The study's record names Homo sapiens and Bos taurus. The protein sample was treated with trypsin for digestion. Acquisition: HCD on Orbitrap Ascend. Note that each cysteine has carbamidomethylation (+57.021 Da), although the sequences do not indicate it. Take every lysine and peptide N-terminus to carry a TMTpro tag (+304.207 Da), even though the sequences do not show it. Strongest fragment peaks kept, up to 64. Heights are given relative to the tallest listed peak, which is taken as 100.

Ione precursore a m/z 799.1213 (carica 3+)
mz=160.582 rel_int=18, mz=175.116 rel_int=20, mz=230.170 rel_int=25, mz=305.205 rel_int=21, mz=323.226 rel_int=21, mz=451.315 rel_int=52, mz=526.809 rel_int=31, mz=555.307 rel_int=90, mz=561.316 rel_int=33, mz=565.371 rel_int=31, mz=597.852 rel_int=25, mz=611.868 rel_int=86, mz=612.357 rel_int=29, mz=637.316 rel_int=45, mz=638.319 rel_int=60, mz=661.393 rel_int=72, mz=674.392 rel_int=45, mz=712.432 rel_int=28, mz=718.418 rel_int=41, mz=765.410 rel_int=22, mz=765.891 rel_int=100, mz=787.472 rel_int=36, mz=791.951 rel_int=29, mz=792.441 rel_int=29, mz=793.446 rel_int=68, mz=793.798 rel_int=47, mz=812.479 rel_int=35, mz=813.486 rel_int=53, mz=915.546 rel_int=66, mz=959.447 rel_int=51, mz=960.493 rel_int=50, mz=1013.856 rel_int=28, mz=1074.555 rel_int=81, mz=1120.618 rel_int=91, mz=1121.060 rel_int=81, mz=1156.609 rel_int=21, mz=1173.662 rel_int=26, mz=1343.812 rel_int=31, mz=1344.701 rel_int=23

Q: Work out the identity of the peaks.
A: 451.315 = y1; 526.809 = b8++; 565.371 = y2; 611.868 = b10++; 661.393 = b11++; 712.432 = y3; 718.418 = b12++; 791.951 = b13++; 793.446 = parent-NH3+++; 813.486 = y4; 915.546 = b7; 1173.662 = y7

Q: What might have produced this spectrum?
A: GAGALLQHGLVNFTFNK - 0.99